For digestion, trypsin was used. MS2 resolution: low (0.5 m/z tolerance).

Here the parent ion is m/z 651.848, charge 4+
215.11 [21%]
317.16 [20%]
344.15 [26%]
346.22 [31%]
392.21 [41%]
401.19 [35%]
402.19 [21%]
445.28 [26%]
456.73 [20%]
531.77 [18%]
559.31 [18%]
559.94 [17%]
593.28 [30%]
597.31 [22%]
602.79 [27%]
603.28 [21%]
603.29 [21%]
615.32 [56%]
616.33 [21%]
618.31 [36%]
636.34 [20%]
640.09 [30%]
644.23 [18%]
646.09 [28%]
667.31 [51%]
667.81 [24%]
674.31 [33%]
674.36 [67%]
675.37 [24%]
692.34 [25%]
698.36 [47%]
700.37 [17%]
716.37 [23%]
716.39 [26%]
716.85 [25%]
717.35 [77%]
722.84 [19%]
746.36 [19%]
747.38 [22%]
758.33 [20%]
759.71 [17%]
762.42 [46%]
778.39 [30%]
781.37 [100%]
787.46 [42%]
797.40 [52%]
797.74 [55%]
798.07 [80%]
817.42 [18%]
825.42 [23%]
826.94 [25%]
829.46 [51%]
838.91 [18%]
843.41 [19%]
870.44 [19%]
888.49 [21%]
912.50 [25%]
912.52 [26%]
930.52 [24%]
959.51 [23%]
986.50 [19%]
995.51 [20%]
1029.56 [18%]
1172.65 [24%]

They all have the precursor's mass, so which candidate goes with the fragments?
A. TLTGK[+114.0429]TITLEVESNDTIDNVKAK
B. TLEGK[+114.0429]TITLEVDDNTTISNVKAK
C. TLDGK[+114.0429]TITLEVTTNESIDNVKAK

A = TLTGK[+114.0429]TITLEVESNDTIDNVKAK. Per candidate, the matched b and y ions number 20 for A, 10 for B and 8 for C.

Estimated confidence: very high
Assignments:
- y3, 346.22
- y4, 445.28
- y5, 559.31
- y6, 674.36
- y7, 787.46
- y8, 888.49
- y11++, 602.79
- y12++, 667.31
- y13++, 717.35
- y14++, 781.37
- y18++, 995.51
- y21+++, 797.74
- b2, 215.11
- b5, 615.32
- b6, 716.39
- b7, 829.46
- b8, 930.52
- b10, 1172.65
- b11++, 636.34
- y8-H2O, 870.44
- b5-H2O, 597.31
- b6-H2O, 698.36
- b8-H2O, 912.52
- y9-NH3 or y18-H2O++, 986.50
- b5 iso1, 616.33
- y6 iso1, 675.37